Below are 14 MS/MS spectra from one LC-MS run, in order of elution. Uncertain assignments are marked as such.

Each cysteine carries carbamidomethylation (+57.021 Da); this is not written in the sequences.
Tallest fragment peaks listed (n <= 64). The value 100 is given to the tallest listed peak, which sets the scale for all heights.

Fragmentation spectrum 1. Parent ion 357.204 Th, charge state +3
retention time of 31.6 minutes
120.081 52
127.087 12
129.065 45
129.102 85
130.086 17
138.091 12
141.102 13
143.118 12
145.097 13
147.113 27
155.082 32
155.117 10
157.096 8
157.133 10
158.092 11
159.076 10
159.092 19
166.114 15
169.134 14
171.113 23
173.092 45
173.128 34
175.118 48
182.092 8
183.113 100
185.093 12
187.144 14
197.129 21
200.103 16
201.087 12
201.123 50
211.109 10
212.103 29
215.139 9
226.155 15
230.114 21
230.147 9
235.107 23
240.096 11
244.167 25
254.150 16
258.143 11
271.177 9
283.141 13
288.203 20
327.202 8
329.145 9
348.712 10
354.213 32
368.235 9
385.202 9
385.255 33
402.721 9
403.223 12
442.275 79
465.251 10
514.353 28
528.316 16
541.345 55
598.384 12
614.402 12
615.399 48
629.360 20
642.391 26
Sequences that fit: unidentified

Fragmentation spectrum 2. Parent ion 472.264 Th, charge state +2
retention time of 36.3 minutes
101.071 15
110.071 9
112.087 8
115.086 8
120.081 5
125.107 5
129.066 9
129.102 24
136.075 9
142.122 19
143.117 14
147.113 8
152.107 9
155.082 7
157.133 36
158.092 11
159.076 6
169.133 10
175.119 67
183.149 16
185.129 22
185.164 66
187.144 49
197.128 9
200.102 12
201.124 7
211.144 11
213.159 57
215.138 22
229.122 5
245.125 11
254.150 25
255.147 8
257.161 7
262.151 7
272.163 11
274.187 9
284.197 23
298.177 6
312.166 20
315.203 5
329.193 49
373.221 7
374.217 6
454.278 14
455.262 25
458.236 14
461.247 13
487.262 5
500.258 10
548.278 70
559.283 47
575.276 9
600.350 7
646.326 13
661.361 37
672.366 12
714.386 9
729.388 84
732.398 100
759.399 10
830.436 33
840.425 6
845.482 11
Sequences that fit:
#1 LTGLTEPGR (99%)
Intensity explained: 36% | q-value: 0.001 | Order not shown by the fragments: P7-G8
Peaks accounted for:
101.071 15 ?
110.071 9 ?
112.087 8 Imm-R-NH3
115.086 8 ?
120.081 5 ?
125.107 5 ?
129.066 9 ?
129.102 24 ?
136.075 9 ?
142.122 19 ?
143.117 14 ?
147.113 8 ?
152.107 9 ?
155.082 7 ?
157.133 36 ?
158.092 11 y1-NH3
159.076 6 ?
169.133 10 ?
175.119 67 y1
183.149 16 ?
185.129 22 ?
185.164 66 ?
187.144 49 a2
197.128 9 b2-H2O
200.102 12 ?
201.124 7 ?
211.144 11 ?
213.159 57 ?
215.138 22 b2
229.122 5 ?
245.125 11 ?
254.150 25 b3-H2O
255.147 8 ?
257.161 7 ?
262.151 7 ?
272.163 11 b3
274.187 9 ?
284.197 23 ?
298.177 6 ?
312.166 20 y3-NH3
315.203 5 ?
329.193 49 y3
373.221 7 ?
374.217 6 ?
454.278 14 ?
455.262 25 ?
458.236 14 y4
461.247 13 ?
487.262 5 ?
500.258 10 ?
548.278 70 ?
559.283 47 y5
575.276 9 ?
600.350 7 ?
646.326 13 ?
661.361 37 ?
672.366 12 y6
714.386 9 ?
729.388 84 y7
732.398 100 ?
759.399 10 ?
830.436 33 y8
840.425 6 ?
845.482 11 ?
Likely interfering peptide: VLAISSGAAR [z=2] - b2 213.159, b3 284.197, y4 374.217, y5 461.247, y6 548.278, y7 661.361, y8 732.398, y9 845.482

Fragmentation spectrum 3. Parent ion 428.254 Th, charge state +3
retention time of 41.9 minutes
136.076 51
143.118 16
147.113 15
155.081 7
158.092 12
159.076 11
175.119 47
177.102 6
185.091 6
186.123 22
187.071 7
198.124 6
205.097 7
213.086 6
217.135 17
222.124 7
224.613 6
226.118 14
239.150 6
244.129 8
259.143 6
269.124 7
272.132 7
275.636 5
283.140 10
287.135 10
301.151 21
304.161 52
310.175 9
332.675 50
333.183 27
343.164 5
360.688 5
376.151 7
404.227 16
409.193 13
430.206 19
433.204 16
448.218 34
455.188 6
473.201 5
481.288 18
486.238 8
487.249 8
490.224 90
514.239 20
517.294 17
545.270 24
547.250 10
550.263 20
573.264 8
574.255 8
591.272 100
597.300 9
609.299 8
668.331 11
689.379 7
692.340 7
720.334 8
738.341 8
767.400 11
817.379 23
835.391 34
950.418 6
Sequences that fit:
#1 VRPQISEGGLVK (45%)
Peaks accounted for:
136.076 51 ?
143.118 16 ?
147.113 15 y1
155.081 7 ?
158.092 12 ?
159.076 11 ?
175.119 47 ?
177.102 6 ?
185.091 6 ?
186.123 22 ?
187.071 7 ?
198.124 6 ?
205.097 7 ?
213.086 6 ?
217.135 17 ?
222.124 7 ?
224.613 6 ?
226.118 14 ?
239.150 6 b2-NH3
244.129 8 ?
259.143 6 ?
269.124 7 ?
272.132 7 ?
275.636 5 ?
283.140 10 ?
287.135 10 ?
301.151 21 ?
304.161 52 ?
310.175 9 ?
332.675 50 ?
333.183 27 ?
343.164 5 ?
360.688 5 ?
376.151 7 ?
404.227 16 ?
409.193 13 ?
430.206 19 ?
433.204 16 ?
448.218 34 ?
455.188 6 ?
473.201 5 ?
481.288 18 b4
486.238 8 ?
487.249 8 ?
490.224 90 ?
514.239 20 ?
517.294 17 ?
545.270 24 ?
547.250 10 ?
550.263 20 ?
573.264 8 ?
574.255 8 ?
591.272 100 ?
597.300 9 ?
609.299 8 ?
668.331 11 ?
689.379 7 y7
692.340 7 ?
720.334 8 ?
738.341 8 ?
767.400 11 ?
817.379 23 ?
835.391 34 ?
950.418 6 ?
Likely interfering peptide: FGKDPFTGEER [z=3] - y1 175.119, b2 205.097, y2 304.161, y3 433.204, b4 448.218, y4 490.224, b5 545.270, y5 591.272, b6 692.340, y6 738.341, y7 835.391, y8 950.418

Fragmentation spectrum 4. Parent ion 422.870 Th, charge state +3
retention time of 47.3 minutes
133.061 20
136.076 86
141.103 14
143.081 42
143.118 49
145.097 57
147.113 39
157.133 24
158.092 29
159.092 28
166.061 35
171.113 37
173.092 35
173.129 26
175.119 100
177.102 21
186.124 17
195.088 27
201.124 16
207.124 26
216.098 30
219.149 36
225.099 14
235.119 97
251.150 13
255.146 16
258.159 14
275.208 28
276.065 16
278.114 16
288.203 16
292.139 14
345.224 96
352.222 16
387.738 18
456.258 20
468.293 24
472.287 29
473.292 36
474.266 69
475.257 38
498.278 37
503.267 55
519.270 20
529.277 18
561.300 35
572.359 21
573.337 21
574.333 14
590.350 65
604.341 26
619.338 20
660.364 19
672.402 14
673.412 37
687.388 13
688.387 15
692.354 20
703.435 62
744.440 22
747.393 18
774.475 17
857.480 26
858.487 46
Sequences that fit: none found

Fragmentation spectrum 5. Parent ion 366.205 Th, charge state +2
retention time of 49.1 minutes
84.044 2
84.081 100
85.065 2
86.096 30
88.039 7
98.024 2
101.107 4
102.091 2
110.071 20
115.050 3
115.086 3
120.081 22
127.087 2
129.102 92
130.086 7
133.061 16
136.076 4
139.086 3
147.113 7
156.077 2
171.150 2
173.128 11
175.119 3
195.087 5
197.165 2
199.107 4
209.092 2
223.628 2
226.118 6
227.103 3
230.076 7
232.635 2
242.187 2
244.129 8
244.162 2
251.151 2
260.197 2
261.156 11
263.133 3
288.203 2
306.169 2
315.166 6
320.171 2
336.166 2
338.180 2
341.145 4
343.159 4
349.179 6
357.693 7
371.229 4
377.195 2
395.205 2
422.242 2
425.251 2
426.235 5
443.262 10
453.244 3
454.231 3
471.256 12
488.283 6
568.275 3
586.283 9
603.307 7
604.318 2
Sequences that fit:
#1 ATANINK (30%)
Peaks accounted for:
84.044 2 ?
84.081 100 Imm-K-NH3
85.065 2 ?
86.096 30 Imm-L/I
88.039 7 ?
98.024 2 ?
101.107 4 Imm-K
102.091 2 ?
110.071 20 ?
115.050 3 ?
115.086 3 ?
120.081 22 ?
127.087 2 ?
129.102 92 y1-H2O
130.086 7 y1-NH3
133.061 16 ?
136.076 4 ?
139.086 3 ?
147.113 7 y1
156.077 2 ?
171.150 2 ?
173.128 11 ?
175.119 3 ?
195.087 5 ?
197.165 2 ?
199.107 4 ?
209.092 2 ?
223.628 2 ?
226.118 6 b3-H2O
227.103 3 ?
230.076 7 ?
232.635 2 ?
242.187 2 ?
244.129 8 b3
244.162 2 ?
251.151 2 ?
260.197 2 ?
261.156 11 y2
263.133 3 ?
288.203 2 ?
306.169 2 ?
315.166 6 ?
320.171 2 ?
336.166 2 ?
338.180 2 ?
341.145 4 b4-NH3
343.159 4 ?
349.179 6 ?
357.693 7 p-NH3^2+
371.229 4 ?
377.195 2 ?
395.205 2 ?
422.242 2 ?
425.251 2 ?
426.235 5 ?
443.262 10 a5
453.244 3 b5-H2O
454.231 3 b5-NH3
471.256 12 b5
488.283 6 y4
568.275 3 b6-NH3
586.283 9 ?
603.307 7 ?
604.318 2 ?

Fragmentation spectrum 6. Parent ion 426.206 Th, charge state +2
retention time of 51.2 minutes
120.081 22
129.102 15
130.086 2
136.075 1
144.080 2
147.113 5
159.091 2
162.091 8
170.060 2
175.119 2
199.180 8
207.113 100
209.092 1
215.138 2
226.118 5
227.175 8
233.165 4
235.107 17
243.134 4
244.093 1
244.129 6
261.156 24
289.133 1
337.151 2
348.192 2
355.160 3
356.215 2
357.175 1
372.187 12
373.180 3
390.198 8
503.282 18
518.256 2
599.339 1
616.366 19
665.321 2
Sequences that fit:
#1 TRDMSNK (45%)
Peaks accounted for:
120.081 22 ?
129.102 15 y1-H2O
130.086 2 y1-NH3
136.075 1 ?
144.080 2 ?
147.113 5 y1
159.091 2 ?
162.091 8 ?
170.060 2 ?
175.119 2 ?
199.180 8 ?
207.113 100 ?
209.092 1 ?
215.138 2 ?
226.118 5 ?
227.175 8 ?
233.165 4 ?
235.107 17 ?
243.134 4 ?
244.093 1 ?
244.129 6 y2-NH3
261.156 24 y2
289.133 1 ?
337.151 2 ?
348.192 2 y3
355.160 3 ?
356.215 2 ?
357.175 1 ?
372.187 12 ?
373.180 3 b3
390.198 8 ?
503.282 18 ?
518.256 2 ?
599.339 1 ?
616.366 19 ?
665.321 2 ?

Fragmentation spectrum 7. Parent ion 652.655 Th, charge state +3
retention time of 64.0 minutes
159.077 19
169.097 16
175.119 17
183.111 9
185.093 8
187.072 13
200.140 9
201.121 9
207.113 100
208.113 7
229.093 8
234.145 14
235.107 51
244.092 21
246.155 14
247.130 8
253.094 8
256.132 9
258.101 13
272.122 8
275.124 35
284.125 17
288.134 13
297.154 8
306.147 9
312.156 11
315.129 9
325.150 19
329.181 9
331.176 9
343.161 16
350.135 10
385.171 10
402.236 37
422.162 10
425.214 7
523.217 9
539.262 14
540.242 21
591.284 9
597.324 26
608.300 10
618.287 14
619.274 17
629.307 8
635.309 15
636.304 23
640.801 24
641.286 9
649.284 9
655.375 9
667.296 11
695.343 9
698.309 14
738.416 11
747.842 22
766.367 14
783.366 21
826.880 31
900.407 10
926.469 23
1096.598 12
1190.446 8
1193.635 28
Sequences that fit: none found

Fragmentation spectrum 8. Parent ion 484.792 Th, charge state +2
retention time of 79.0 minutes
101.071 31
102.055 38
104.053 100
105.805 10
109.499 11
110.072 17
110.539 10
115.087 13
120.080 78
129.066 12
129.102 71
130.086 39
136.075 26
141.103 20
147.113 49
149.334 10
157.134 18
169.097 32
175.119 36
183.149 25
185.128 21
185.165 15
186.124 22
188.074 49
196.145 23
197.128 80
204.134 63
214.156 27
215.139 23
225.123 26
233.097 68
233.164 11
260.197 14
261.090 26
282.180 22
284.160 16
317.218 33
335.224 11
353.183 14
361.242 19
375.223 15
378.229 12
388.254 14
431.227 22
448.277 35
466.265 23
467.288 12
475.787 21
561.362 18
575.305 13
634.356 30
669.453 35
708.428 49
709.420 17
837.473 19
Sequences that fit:
#1 QLELPALGK (85%)
Intensity explained: 35% | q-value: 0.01 | Order not shown by the fragments: Q1-P5
Peaks accounted for:
101.071 31 a1
102.055 38 Imm-E
104.053 100 ?
105.805 10 ?
109.499 11 ?
110.072 17 ?
110.539 10 ?
115.087 13 ?
120.080 78 ?
129.066 12 ?
129.102 71 y1-H2O
130.086 39 y1-NH3
136.075 26 ?
141.103 20 ?
147.113 49 y1
149.334 10 ?
157.134 18 ?
169.097 32 ?
175.119 36 ?
183.149 25 ?
185.128 21 ?
185.165 15 ?
186.124 22 y2-H2O
188.074 49 ?
196.145 23 ?
197.128 80 ?
204.134 63 y2
214.156 27 a2
215.139 23 ?
225.123 26 b2-NH3
233.097 68 ?
233.164 11 ?
260.197 14 ?
261.090 26 ?
282.180 22 internal LPA
284.160 16 ?
317.218 33 y3
335.224 11 ?
353.183 14 b3-H2O
361.242 19 ?
375.223 15 ?
378.229 12 ?
388.254 14 y4
431.227 22 ?
448.277 35 ?
466.265 23 b4-H2O
467.288 12 ?
475.787 21 p-H2O^2+
561.362 18 ?
575.305 13 ?
634.356 30 b6-H2O
669.453 35 ?
708.428 49 ?
709.420 17 y7-H2O
837.473 19 ?
Likely interfering peptide: MEFLSTIK [z=2] - y2 260.197, b2 261.090, y3 361.242, y4 448.277, y5 561.362, y6 708.428, y7 837.473

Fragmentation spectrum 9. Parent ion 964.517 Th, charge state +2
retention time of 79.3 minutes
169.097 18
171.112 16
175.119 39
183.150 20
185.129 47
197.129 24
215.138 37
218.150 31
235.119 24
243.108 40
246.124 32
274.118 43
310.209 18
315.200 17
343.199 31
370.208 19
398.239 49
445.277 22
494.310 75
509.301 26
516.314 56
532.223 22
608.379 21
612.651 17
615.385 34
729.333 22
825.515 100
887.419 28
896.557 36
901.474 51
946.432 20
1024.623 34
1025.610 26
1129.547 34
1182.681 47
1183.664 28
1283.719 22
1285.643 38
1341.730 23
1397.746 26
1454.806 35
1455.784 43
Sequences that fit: no reliable match

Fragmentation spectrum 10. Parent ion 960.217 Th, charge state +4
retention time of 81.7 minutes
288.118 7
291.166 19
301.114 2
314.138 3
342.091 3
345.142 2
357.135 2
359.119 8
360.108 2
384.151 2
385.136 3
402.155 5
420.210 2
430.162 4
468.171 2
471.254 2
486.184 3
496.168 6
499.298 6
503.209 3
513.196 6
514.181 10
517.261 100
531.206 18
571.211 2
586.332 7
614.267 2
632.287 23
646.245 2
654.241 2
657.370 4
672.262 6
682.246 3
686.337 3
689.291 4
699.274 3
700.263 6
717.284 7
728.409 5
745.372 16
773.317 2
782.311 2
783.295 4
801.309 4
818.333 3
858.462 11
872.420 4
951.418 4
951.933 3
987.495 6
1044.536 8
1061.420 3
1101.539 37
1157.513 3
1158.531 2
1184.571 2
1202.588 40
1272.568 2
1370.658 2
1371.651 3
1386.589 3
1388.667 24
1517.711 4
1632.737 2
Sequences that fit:
#1 VTAAQPVYAPLKPQASDVADTADAANDDANEAASPVQR (60%)
Peaks accounted for:
288.118 7 ?
291.166 19 ?
301.114 2 ?
314.138 3 ?
342.091 3 ?
345.142 2 ?
357.135 2 ?
359.119 8 ?
360.108 2 ?
384.151 2 ?
385.136 3 ?
402.155 5 ?
420.210 2 ?
430.162 4 ?
468.171 2 ?
471.254 2 b5
486.184 3 ?
496.168 6 ?
499.298 6 y4
503.209 3 ?
513.196 6 ?
514.181 10 ?
517.261 100 ?
531.206 18 ?
571.211 2 ?
586.332 7 y5
614.267 2 ?
632.287 23 ?
646.245 2 ?
654.241 2 ?
657.370 4 y6
672.262 6 ?
682.246 3 ?
686.337 3 ?
689.291 4 ?
699.274 3 ?
700.263 6 ?
717.284 7 ?
728.409 5 y7
745.372 16 ?
773.317 2 ?
782.311 2 ?
783.295 4 ?
801.309 4 ?
818.333 3 ?
858.462 11 ?
872.420 4 ?
951.418 4 ?
951.933 3 ?
987.495 6 ?
1044.536 8 ?
1061.420 3 ?
1101.539 37 ?
1157.513 3 ?
1158.531 2 ?
1184.571 2 ?
1202.588 40 ?
1272.568 2 y12
1370.658 2 ?
1371.651 3 ?
1386.589 3 ?
1388.667 24 ?
1517.711 4 ?
1632.737 2 ?
Likely interfering peptide: TADNEWTGGEILDPESGK [z=2] - b3 288.118, y3 291.166, y4 420.210, y5 517.261, b5 531.206, y6 632.287, b6 717.284, y7 745.372, b7 818.333, y8 858.462, y9 987.495, b10 1061.420, y11 1101.539, y12 1202.588, y13 1388.667, y14 1517.711

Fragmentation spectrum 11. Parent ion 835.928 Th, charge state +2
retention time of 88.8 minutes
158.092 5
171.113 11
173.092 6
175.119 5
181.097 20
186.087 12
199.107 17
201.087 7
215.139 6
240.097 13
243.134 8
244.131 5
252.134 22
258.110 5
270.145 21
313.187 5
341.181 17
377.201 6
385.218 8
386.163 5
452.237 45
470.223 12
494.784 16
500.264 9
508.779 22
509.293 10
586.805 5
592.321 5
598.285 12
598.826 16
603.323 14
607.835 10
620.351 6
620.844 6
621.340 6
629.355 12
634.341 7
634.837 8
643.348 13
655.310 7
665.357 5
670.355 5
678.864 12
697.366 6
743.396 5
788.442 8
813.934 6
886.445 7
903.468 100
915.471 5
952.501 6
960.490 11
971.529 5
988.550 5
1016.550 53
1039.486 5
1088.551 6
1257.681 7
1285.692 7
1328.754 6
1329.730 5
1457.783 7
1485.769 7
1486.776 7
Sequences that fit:
#1 ANEIMLM[Oxidation]SHSRPIR (45%)
#2 ANEIM[Oxidation]LMSHSRPIR (5%)
Peaks accounted for (first sequence):
158.092 5 a2
171.113 11 ?
173.092 6 ?
175.119 5 y1
181.097 20 ?
186.087 12 b2
199.107 17 ?
201.087 7 ?
215.139 6 ?
240.097 13 ?
243.134 8 ?
244.131 5 ?
252.134 22 ?
258.110 5 ?
270.145 21 ?
313.187 5 ?
341.181 17 ?
377.201 6 ?
385.218 8 ?
386.163 5 ?
452.237 45 ?
470.223 12 ?
494.784 16 ?
500.264 9 y8^2+
508.779 22 ?
509.293 10 ?
586.805 5 ?
592.321 5 ?
598.285 12 ?
598.826 16 ?
603.323 14 ?
607.835 10 ?
620.351 6 ?
620.844 6 ?
621.340 6 ?
629.355 12 ?
634.341 7 ?
634.837 8 ?
643.348 13 ?
655.310 7 b6-NH3
665.357 5 ?
670.355 5 y11-NH3^2+
678.864 12 y11^2+
697.366 6 ?
743.396 5 y12^2+
788.442 8 ?
813.934 6 ?
886.445 7 ?
903.468 100 ?
915.471 5 ?
952.501 6 ?
960.490 11 ?
971.529 5 ?
988.550 5 ?
1016.550 53 ?
1039.486 5 ?
1088.551 6 ?
1257.681 7 ?
1285.692 7 ?
1328.754 6 ?
1329.730 5 ?
1457.783 7 ?
1485.769 7 y12
1486.776 7 y12 M+1

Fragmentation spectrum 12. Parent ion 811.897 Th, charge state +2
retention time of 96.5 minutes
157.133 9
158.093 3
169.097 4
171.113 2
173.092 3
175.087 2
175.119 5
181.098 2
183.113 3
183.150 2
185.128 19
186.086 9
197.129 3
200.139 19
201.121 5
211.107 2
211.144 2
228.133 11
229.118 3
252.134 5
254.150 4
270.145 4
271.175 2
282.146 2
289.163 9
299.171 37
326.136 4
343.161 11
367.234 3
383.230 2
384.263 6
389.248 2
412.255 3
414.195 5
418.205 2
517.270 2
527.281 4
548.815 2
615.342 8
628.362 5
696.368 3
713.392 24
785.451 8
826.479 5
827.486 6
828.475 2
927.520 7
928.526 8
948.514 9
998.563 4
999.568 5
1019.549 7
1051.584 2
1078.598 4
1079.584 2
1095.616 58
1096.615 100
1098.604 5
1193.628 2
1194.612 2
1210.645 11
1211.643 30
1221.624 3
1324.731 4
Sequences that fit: no confident match

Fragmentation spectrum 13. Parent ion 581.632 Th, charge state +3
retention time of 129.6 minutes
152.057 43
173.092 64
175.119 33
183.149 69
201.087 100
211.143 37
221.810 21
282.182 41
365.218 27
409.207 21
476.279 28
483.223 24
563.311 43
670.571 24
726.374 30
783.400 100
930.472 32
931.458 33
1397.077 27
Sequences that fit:
#1 AEVPLATMFGYSTSLR (90%)
Intensity explained: 72% | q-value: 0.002 | Order not shown by the fragments: A1-E2, V3-M8, T13-L15
Peaks accounted for:
152.057 43 ?
173.092 64 a2
175.119 33 y1
183.149 69 internal PL-CO
201.087 100 b2
211.143 37 internal PL
221.810 21 ?
282.182 41 internal PLA
365.218 27 ?
409.207 21 ?
476.279 28 y4
483.223 24 ?
563.311 43 y5
670.571 24 ?
726.374 30 y6
783.400 100 y7
930.472 32 y8
931.458 33 ?
1397.077 27 ?

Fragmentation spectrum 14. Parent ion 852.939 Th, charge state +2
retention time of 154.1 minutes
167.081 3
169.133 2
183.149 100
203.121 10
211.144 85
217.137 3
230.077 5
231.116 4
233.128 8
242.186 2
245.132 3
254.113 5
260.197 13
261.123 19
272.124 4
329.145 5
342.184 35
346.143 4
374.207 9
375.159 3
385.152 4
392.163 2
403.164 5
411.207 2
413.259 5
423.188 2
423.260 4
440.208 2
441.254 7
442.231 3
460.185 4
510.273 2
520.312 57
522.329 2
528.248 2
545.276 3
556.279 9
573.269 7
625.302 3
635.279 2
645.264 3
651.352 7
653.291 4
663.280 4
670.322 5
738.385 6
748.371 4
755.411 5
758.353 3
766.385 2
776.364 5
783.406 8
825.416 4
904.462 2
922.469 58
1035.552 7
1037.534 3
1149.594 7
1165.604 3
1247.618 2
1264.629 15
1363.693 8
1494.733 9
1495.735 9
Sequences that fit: unknown

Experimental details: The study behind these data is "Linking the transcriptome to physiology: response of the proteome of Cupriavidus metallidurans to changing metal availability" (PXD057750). Sample: Cupriavidus metallidurans CH34. The sample: medium: Tris-buffered mineral salt medium with sodium gluconate. The peptides result from digestion with trypsin. Precursors were fragmented using HCD; instrument: Orbitrap Exploris 480.